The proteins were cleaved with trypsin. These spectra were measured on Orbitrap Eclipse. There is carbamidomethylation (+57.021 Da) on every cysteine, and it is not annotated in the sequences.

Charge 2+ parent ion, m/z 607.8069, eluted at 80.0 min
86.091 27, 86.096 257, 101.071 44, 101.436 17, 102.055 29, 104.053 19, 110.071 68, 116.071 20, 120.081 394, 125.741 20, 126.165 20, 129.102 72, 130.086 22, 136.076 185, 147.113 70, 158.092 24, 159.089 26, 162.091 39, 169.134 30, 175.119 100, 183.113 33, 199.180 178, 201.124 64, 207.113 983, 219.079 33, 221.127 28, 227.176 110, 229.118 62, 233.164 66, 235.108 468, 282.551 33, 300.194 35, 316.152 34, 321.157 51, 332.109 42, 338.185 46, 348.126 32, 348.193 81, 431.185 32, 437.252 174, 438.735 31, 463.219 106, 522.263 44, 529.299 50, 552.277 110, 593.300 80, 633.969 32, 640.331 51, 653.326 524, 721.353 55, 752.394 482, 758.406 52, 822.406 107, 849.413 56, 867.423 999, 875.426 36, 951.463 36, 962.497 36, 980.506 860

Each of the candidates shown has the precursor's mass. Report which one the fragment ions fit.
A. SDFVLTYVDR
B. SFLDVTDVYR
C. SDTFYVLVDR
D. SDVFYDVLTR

The peptide is SFLDVTDVYR (B). Matched b and y ions: 3 for A, 11 for B, 1 for C and 1 for D.

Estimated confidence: very strong, 99%
Interpreted peaks:
86.10  immonium L/I
120.08  immonium F
136.08  immonium Y
158.09  y1-17
175.12  y1
183.11  int. VT-18
201.12  int. VT
207.11  a2
229.12  int. LD
235.11  b2
316.15  int. DVT
321.16  y2-17
338.19  y2
348.19  b3
437.25  y3
463.22  b4
552.28  y4
653.33  y5
752.39  y6
849.41  y7-18
867.42  y7
962.50  y8-18
980.51  y8